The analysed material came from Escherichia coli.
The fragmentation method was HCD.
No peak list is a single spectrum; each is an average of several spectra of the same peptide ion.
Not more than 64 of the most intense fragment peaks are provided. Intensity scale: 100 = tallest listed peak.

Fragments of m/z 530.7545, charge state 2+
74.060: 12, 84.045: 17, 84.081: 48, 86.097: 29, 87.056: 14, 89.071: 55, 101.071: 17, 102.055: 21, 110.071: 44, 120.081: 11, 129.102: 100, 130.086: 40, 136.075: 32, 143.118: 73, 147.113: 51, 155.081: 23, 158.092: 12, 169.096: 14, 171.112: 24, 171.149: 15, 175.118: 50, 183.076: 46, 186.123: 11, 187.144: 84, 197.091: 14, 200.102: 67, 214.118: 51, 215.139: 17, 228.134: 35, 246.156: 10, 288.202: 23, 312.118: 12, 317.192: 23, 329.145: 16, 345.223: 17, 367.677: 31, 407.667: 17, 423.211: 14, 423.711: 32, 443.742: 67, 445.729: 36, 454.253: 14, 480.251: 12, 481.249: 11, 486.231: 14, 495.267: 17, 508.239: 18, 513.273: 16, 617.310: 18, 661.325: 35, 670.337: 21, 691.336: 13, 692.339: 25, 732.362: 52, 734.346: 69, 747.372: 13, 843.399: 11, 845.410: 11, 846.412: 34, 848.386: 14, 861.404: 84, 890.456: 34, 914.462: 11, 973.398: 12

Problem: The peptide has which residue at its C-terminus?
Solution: Arginine (R).

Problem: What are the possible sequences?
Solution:
- AQEASQEAAR: 0.99

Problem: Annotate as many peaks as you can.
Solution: y1+ 175.12, y2+ 246.16, y3+ 317.19, y6+ 661.33, y7+ 732.36, y8+ 861.40, b2+ 200.10, b3+ 329.15, y1-NH3+ 158.09, y8-H2O+ 843.40, y9-H2O++ 486.23, b2-NH3+ 183.08, b3-NH3+ 312.12, immonium E-H2O 84.05, immonium Q 101.07, immonium E 102.06